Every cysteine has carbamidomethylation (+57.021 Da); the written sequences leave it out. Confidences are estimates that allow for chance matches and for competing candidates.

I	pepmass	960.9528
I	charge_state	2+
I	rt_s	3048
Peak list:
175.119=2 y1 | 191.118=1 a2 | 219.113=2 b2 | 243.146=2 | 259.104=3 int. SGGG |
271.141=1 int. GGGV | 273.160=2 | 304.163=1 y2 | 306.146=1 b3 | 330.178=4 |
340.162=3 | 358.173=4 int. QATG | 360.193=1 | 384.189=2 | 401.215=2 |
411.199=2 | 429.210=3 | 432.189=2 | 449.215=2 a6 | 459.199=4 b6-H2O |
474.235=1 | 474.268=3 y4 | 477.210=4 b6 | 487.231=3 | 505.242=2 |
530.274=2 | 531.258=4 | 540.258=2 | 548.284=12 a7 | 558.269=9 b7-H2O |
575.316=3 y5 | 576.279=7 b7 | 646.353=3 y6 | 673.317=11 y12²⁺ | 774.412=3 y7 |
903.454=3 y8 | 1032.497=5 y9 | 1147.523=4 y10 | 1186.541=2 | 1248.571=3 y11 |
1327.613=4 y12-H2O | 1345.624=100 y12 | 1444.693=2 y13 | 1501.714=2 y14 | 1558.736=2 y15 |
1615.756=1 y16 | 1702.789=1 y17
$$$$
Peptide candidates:
* FASGGGVPTDEEQATGLER (prob. 0.99)
PTMs: none | Theoretical neutral mass: 1919.8861 Da | Precursor mass error: +2.6 ppm | Share of listed intensity explained: 84% | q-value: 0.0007 | From protein: Cytochrome c oxidase subunit 5B, mitochondrial (LOC100768321, G3H1Q7) | Species: Cricetulus griseus | Observed mass: 1919.891 Da | Peptide ends: one end was not made by the enzyme

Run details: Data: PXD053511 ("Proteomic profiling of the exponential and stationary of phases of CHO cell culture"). The material is from Cricetulus griseus. The sample: strain: CHO-K1GS (non-antibody producing); material: cell pellet; medium: CD FortiCHO with 4 mM L-glutamine; treatment: cycloheximide before harvest; dose: 100 µg/ml for 5 min; time: 96 h (exponential phase). Digestion enzyme: trypsin. Fragment spectra were generated by HCD and measured on Orbitrap Eclipse.